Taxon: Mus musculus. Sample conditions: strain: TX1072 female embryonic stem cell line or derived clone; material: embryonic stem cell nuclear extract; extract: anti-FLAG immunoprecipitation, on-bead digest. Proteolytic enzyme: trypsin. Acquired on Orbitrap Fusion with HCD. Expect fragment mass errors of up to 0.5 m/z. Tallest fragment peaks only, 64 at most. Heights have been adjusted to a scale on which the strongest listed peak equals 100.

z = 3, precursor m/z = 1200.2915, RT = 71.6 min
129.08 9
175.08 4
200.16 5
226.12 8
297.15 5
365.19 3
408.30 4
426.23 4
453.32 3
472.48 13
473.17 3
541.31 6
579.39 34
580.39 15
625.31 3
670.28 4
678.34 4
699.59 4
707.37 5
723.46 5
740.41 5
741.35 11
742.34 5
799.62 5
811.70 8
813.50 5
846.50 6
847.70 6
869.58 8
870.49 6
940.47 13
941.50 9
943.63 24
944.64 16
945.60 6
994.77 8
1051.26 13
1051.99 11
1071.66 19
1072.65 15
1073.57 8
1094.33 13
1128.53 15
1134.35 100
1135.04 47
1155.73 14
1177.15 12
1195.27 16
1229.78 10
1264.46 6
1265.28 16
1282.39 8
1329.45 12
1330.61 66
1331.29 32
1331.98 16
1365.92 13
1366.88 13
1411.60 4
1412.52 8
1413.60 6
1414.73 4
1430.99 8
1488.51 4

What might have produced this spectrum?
{"AKPQAEDEAPPRPPLPELYSPEDQPPAVPPLPR": "almost certain"}

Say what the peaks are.
y1 (175.08) | y5 (579.39) | y6 (678.34) | y8 (846.50) | y9 (943.63) | y9++ (472.48) | y10 (1071.66) | y24++ (1330.61) | y25++ (1365.92) | b2 (200.16) | b3 (297.15) | b6 (625.31) | b7 (740.41) | b9 (940.47) | b20++ (1094.33) | b4-NH3 (408.30) | y31+++ or b21-NH3++ (1134.35) | y5 isotope (580.39) | b9 isotope (941.50) | y9 isotope (944.64) | y10 isotope (1072.65)